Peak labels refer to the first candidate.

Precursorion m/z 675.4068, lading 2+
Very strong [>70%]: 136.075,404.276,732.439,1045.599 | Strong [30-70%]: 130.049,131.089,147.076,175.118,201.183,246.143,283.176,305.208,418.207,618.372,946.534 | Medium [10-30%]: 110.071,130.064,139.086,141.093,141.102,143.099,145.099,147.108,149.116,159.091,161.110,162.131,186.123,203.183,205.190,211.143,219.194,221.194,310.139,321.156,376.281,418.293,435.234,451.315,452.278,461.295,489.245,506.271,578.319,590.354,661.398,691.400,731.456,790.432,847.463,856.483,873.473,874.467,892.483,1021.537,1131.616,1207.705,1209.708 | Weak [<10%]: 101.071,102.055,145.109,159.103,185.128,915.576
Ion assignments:
175.118 y1 +R
435.234 y3 +PY
506.271 y4 +A
732.439 y6 +LL
847.463 y7 +D
946.534 y8 +V
404.276 b1 +(+304.21)-V
618.372 b3 +VD
731.456 b4 +L
915.576 b6 +LA
321.156 y2-NH3
418.207 y3-NH3
489.245 y4-NH3
376.281 a1
136.075 Imm-Y
Leading candidate: (+304.21)-VVDLLAPYR (very strong, 99%)
PTMs: an iTRAQ 8-plex tag on the N-terminus
Monoisotopic mass: 1348.8021 Da
Share of listed intensity explained: 37%

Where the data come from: Source species: Triticum aestivum. Near-isogenic wheat lines differing at the drought tolerance QTL qDSI.4B.1 on chromosome 4BS (tolerant versus susceptible isolines) were grown under well-watered or drought stress conditions, and flag leaves were sampled 7 days after anthesis. Leaf proteomes were compared by iTRAQ 8-plex labelling to find proteins behind the tolerance, with three biological replicates. Flag leaf protein extracted in SDS buffer, chloroform/methanol precipitated, trypsin digested, reduced/alkylated (TCEP/MMTS), iTRAQ 8-plex labelled and pooled; high-pH C18 fractionation into 12 fractions; nanoLC C18 on Q Exactive HF, data-dependent MS/MS. Sample conditions: strain: near-isogenic line pair qDSI.4B.1-8; material: flag leaf; time: 7 days after anthesis; fraction: 8. Enzyme: trypsin. The peptides were measured on Q Exactive HF.